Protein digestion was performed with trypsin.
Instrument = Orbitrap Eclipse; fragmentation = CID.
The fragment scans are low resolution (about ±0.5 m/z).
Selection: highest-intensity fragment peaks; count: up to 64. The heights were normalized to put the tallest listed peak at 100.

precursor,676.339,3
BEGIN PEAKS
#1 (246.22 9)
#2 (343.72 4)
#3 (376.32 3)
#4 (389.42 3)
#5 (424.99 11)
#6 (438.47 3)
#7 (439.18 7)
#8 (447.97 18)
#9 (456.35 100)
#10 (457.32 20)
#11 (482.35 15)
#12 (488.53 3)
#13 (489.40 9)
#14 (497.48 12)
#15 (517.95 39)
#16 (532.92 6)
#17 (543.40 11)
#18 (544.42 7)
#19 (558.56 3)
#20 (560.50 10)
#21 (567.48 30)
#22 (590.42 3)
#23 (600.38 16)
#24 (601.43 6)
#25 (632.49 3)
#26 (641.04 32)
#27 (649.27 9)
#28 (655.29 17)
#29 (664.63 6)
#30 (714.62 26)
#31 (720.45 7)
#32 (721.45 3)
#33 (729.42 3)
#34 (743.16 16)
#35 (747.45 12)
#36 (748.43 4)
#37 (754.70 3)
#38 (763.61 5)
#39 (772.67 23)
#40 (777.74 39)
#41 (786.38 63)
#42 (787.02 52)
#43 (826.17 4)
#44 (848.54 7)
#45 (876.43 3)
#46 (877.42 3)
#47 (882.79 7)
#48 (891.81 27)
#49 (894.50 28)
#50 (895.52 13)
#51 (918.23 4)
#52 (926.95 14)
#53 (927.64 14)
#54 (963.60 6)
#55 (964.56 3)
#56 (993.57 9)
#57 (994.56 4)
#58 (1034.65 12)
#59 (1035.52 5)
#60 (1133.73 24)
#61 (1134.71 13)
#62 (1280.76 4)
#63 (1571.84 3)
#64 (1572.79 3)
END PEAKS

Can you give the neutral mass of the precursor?
2025.995 Da. Working: subtract the proton mass 1.00728 from the m/z, then multiply by 3.

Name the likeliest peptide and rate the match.
[+304.2071]-AIAC[+57.0215]GADAVM[+15.9949]M[+15.9949]GSPLAR [confident]

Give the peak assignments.
- 246.22: y2
- 376.32: b1
- 424.99: b6++
- 447.97: y8++
- 456.35: y4
- 457.32: y4 13C
- 482.35: b7++
- 489.40: b2
- 497.48: y9++
- 517.95: b8++
- 532.92: y10++
- 543.40: y5
- 558.56: b9-H2O++
- 560.50: b3
- 567.48: b9++
- 590.42: y11++
- 600.38: y6
- 601.43: y6 13C
- 641.04: b10++
- 714.62: b11++
- 720.45: b4
- 721.45: b4 13C
- 729.42: y7-H2O
- 743.16: b12++
- 747.45: y7
- 748.43: y7 13C
- 786.38: b13++
- 848.54: b6
- 876.43: y8-H2O
- 891.81: b15++
- 894.50: y8
- 895.52: y8 13C
- 918.23: b16-H2O++
- 926.95: b16++
- 963.60: b7
- 964.56: b7 13C
- 993.57: y9
- 994.56: y9 13C
- 1034.65: b8
- 1035.52: b8 13C
- 1133.73: b9
- 1134.71: b9 13C
- 1280.76: b10
- 1571.84: b13
- 1572.79: b13 13C

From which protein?
GuaB3 family IMP dehydrogenase-related protein (DEJ46_15280, A0A5P2AQC6), residues 274 to 290.

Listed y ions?
y2, y4, y5, y6, y7, y8, y9, y10 and y11.

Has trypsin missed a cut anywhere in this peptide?
Zero.